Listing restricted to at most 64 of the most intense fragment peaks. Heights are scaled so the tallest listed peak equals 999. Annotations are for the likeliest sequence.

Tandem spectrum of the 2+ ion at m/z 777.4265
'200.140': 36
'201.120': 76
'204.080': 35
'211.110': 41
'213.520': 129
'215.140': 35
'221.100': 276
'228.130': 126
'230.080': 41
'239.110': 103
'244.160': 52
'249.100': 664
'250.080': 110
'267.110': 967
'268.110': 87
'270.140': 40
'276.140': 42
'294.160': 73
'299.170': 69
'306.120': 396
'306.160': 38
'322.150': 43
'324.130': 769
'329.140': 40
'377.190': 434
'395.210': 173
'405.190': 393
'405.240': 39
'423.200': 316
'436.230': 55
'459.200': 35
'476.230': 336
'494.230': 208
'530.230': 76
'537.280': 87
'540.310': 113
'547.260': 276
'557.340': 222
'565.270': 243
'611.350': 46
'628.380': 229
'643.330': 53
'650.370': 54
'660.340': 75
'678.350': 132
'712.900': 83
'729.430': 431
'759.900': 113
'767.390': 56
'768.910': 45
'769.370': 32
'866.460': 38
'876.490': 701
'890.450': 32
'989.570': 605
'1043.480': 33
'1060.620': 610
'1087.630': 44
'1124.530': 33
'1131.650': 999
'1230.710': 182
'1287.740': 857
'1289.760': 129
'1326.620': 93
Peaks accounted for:
y11+	1131.65
b2+	267.11
y13+	1287.74
b3+	324.13
y8+	876.49
b2-H2O+	249.10
y10+	1060.62
y9+	989.57
y7+	729.43
b3-H2O+	306.12
b4-H2O+	405.19
b5-H2O+	476.23
b4+	423.20
b6-H2O+	547.26
b6+	565.27
y6+	628.38
y5+	557.34
b5+	494.23
y12+	1230.71
b7+	678.35
y5-NH3+	540.31
a2+	239.11
a6+	537.28
y14++	712.90
b7-H2O+	660.34
GVAA internal	299.17
y6-NH3+	611.35
prec-NH3++	768.91
Call: EHGVAALFTAPTAIR
Assignment confidence: almost certain
PTMs: none; Bond coverage: 10 of 14; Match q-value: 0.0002; Protein: Acyl-CoA synthetase short-chain family member 3, mitochondrial (Acss3, A0A0G2K047); Species: Rattus norvegicus; Neutral mass: 1552.838 Da; Termini: one end was not made by the enzyme

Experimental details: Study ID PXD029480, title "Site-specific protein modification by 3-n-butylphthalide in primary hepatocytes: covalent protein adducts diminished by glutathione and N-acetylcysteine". Species: Rattus norvegicus. The study compares the hepatotoxicity of 3-n-butylphthalide and its major metabolites in primary human and rat hepatocytes, and maps covalent protein adducts formed by the reactive metabolite 3-OH-NBP. It also tests whether glutathione or N-acetylcysteine reduces these adducts. The single deposited run appears to be a control sample from rat hepatocytes. The sample was digested using trypsin. Which instrument? Q Exactive HF-X.